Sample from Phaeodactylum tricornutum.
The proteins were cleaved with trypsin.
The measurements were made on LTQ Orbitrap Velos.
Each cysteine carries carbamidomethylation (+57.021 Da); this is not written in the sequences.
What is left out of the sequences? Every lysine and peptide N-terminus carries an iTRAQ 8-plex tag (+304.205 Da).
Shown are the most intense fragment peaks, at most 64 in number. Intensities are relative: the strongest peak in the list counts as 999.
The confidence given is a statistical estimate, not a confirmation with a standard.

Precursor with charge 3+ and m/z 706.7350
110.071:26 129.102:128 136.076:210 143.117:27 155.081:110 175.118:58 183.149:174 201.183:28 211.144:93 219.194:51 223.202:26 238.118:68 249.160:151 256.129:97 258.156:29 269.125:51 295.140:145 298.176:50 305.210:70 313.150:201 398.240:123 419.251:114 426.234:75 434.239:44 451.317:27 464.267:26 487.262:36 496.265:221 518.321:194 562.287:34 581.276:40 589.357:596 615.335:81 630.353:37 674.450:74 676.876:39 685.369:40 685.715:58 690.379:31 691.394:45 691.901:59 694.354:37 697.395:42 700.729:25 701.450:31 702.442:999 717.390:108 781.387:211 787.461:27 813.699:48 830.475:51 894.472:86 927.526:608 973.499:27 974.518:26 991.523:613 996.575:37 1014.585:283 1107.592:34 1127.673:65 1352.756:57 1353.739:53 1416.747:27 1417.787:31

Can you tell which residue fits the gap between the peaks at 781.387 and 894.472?
Gap: 113.085 | Match: leucine or isoleucine (L/I) | Residue mass: 113.084

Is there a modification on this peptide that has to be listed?
Yes, record oxidation on M14.

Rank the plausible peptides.
NVAIPGTGIPLSLM(+15.99)ASTR
Confidence in the match: 99%

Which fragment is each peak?
y1	175.118
y4	434.239
y5	581.276
y6	694.354
y7	781.387
y8	894.472
y9	991.523
y9^2+	496.265
y14	1416.747
b1	419.251
b2	518.321
b3	589.357
b4	702.442
b8	1014.585
b9	1127.673
y2-18	258.156
y6-64	630.353
y7-64	717.390
y8-64	830.475
y9-64	927.526
y9-18	973.499
y9-64^2+	464.267
y9-18^2+	487.262
y14-64	1352.756
b8-18	996.575
a4	674.450
precursor-18^3+	700.729
internal PG	155.081
internal IP-28	183.149
internal IP	211.144
internal PGT-18	238.118
internal PGT	256.129
internal PLS	298.176
internal PGTG	313.150
internal PGTGI	426.234
cleaved tag	305.210